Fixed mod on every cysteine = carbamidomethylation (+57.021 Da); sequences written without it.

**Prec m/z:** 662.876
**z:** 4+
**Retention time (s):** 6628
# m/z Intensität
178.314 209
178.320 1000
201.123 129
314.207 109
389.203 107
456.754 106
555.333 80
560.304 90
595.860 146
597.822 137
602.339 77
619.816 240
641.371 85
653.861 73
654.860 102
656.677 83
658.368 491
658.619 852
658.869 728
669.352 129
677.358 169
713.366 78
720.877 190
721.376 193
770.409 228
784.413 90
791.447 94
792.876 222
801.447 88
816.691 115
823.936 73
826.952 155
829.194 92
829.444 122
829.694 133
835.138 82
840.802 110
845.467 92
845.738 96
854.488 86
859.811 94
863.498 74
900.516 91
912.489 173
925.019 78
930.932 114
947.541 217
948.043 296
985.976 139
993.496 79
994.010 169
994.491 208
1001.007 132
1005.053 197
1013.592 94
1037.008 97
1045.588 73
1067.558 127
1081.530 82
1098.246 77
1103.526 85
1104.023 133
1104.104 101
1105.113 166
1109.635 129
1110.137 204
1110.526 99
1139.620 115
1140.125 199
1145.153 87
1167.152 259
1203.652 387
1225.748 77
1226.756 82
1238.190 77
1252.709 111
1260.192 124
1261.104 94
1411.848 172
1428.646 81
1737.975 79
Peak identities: y10 = 1139.620, y12++ = 677.358, y13++ = 720.877, y14++ = 770.409, y15++ = 826.952, z6 = 641.371, z8++ = 456.754, z11++ = 619.816, z12++ = 669.352, z17++ = 925.019, z19++ = 1045.588, z21++ = 1167.152, z23+++ = 835.138, b7 = 784.413, b10++ = 555.333, c5 = 560.304, c7 = 801.447, c8 = 900.516, c9 = 1013.592, c11 = 1225.748, c13 = 1411.848, c16 = 1737.975, c17++ = 947.541, c18++ = 1005.053, c20++ = 1104.104, c22++ = 1203.652, b11-H2O++ = 595.860, precursor-H2O++++ = 658.368, precursor-NH3++++ = 658.619, precursor-NH3++++ M+1 = 658.869, y13++ M+1 = 721.376, c17++ M+1 = 948.043, c11 M+1 = 1226.756
Sequences that fit:
1. EAVDKLQVILVSVDPNRDTPAQLK (90%)
Calculated mass: 2647.4545 Da; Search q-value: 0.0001; Neutral mass: 2647.475 Da

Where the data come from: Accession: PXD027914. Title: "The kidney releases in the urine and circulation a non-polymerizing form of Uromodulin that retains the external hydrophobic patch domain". Sample details: organism: Homo sapiens; method: Orbitrap Fusion Lumos, trypsin digest, EThcD. Digestion enzyme: trypsin. Ion dissociation was performed by EThcD.